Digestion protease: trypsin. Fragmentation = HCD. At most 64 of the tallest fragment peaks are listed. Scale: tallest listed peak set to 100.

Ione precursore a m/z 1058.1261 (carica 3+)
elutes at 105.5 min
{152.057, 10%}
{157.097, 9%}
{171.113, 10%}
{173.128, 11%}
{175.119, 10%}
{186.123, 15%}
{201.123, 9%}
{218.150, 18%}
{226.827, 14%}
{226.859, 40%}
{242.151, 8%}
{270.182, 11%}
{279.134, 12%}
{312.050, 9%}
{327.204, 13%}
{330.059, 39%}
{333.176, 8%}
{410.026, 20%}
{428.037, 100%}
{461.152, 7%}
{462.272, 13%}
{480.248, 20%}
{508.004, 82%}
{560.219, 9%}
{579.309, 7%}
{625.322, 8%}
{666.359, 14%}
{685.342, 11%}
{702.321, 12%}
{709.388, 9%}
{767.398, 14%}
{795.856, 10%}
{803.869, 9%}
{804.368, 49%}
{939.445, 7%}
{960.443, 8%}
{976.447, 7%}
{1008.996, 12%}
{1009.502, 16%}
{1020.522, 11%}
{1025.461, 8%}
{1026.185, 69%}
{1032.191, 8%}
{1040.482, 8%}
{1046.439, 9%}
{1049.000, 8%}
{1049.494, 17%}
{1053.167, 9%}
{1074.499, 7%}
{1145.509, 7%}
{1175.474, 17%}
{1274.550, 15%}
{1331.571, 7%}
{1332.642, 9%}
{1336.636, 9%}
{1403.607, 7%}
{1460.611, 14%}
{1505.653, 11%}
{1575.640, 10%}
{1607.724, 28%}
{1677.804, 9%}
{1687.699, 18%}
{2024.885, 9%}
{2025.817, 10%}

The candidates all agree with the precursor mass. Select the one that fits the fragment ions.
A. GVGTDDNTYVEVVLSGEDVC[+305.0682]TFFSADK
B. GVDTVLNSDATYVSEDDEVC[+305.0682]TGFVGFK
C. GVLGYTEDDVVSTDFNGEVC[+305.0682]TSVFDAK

GVLGYTEDDVVSTDFNGEVC[+305.0682]TSVFDAK, listed as C. A count of matched b and y ions gives 2 for A, 1 for B and 15 for C.

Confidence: 90%
Peak annotations: [(218.150, "y2 +AK"), (333.176, "y3 +D"), (480.248, "y4 +F"), (579.309, "y5 +V"), (666.359, "y6 +S"), (767.398, "y7 +T"), (1175.474, "y8 +C[+305.0682]"), (1274.550, "y9 +V"), (1403.607, "y10 +E"), (1460.611, "y11 +G"), (157.097, "b2 +GV"), (270.182, "b3 +L"), (327.204, "b4 +G"), (1049.494, "b10"), (1336.636, "b13 +VST"), (201.123, "y2-NH3")]